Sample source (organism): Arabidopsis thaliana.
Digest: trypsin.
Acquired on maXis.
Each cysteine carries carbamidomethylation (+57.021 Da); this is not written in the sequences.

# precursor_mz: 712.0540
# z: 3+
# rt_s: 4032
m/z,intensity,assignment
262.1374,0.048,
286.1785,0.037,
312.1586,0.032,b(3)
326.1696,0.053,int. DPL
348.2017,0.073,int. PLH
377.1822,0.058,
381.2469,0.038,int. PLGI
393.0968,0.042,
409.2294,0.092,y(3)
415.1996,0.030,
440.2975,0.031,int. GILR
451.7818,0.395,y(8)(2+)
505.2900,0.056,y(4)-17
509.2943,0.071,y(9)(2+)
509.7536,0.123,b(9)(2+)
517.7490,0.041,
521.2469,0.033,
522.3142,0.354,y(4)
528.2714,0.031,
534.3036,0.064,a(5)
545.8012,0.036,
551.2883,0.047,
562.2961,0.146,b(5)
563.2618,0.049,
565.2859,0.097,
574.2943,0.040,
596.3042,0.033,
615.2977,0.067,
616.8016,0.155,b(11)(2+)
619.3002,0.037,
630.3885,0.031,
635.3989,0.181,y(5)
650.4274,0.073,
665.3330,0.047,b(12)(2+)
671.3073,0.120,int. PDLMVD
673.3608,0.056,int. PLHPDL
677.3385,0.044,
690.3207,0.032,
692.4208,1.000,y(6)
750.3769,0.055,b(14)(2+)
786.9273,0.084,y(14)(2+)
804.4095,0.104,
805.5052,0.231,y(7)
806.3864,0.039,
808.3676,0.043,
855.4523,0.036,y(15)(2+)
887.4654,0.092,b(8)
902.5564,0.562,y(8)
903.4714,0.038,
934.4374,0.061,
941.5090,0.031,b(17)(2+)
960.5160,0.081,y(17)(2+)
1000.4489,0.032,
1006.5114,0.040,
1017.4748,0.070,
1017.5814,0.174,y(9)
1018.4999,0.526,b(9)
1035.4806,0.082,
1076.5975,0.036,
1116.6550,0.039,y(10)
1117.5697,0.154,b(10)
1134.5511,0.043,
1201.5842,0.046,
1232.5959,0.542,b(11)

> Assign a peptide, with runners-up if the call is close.
VDPLHPDLMVDPLGILRPH
Match confidence: firm
Not ruled out: -

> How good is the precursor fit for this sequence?
Taking 712.0541 as the calculated m/z, the error equals -0.1 ppm.

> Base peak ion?
The peak at m/z 692.4208 is assigned to y(6), which represents the last 6 residues (GILRPH), charge 1+.

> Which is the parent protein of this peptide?
Carbon catabolite repressor protein 4 homolog 1 (CCR4-1, Q8W0Z9), residues 474 to 492.